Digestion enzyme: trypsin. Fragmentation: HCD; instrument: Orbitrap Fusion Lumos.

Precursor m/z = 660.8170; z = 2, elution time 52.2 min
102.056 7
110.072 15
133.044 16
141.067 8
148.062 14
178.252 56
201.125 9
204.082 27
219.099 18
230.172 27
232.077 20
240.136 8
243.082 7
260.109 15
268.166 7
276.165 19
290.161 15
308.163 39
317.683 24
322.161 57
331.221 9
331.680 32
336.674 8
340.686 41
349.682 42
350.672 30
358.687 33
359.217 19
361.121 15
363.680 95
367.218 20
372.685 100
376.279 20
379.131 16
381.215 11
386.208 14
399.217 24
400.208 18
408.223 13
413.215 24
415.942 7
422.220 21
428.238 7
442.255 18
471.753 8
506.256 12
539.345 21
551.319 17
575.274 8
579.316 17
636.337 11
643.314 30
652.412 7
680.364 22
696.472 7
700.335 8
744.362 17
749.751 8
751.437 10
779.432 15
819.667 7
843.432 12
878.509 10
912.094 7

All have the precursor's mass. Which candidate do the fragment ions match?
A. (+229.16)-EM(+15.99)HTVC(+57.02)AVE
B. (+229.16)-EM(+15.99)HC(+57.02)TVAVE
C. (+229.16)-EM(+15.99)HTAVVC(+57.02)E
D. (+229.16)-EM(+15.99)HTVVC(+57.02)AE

(+229.16)-EM(+15.99)HTVVC(+57.02)AE, candidate D.

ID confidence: 0.98
Peak assignments: b4++ at 372.685, b4-H2O++ at 363.680, b3 at 643.314, intact tag at 230.172, b5-H2O++ at 413.215, b4-CH4SO at 680.364, b5++ at 422.220, b1 at 359.217, y2 at 219.099, b2-CH4SO at 442.255, b4 at 744.362, b3-CH4SO at 579.316, y3 at 379.131, immonium C(cam) at 133.044, y3-H2O at 361.121, immonium H at 110.072, b5-CH4SO at 779.432, y1 at 148.062, b2 at 506.256, b5 at 843.432, a1 at 331.221, b6++ at 471.753, immonium E at 102.056